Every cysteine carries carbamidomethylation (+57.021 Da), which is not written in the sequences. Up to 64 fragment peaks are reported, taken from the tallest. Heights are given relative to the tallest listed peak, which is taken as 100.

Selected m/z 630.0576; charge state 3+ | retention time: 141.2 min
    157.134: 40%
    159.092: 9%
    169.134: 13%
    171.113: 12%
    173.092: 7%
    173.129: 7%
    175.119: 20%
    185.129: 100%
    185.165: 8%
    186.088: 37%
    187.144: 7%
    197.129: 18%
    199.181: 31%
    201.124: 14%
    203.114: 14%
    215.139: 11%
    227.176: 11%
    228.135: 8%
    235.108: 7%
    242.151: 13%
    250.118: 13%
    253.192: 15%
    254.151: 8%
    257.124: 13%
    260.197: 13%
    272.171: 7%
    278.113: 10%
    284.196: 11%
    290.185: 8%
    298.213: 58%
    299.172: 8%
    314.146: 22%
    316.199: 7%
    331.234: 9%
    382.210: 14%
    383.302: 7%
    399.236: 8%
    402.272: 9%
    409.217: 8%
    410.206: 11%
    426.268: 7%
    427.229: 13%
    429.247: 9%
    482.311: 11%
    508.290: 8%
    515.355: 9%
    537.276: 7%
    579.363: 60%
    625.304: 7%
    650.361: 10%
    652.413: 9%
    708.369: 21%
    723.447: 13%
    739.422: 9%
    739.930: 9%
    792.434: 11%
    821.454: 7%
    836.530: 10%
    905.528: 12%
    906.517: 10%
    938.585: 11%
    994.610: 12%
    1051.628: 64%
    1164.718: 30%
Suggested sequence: IALIGAGQIGGTLAHLAALK
How sure: secure
Chemical formula: C86H150N24O23 | Precursor mass error: +10.8 ppm | Share of listed intensity explained: 50% | Backbone bonds with an ion: 13 of 19 | Precursor neutral mass: 1887.151 Da
Peak annotations: 260.197 y2, 331.234 y3, 402.272 y4, 515.355 y5, 652.413 y6, 723.447 y7, 836.530 y8, 994.610 y10, 1051.628 y11, 1164.718 y12, 739.422 y16++, 185.129 b2, 298.213 b3, 157.134 a2, 186.088 internal GAG, 228.135 internal IGG, 242.151 internal IGA, 257.124 internal AGQ, 284.196 internal LIG, 299.172 internal GQI, 314.146 internal GAGQ, 739.930 y16++ 13C

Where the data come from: Digestion: trypsin. Spectrometer: Q Exactive.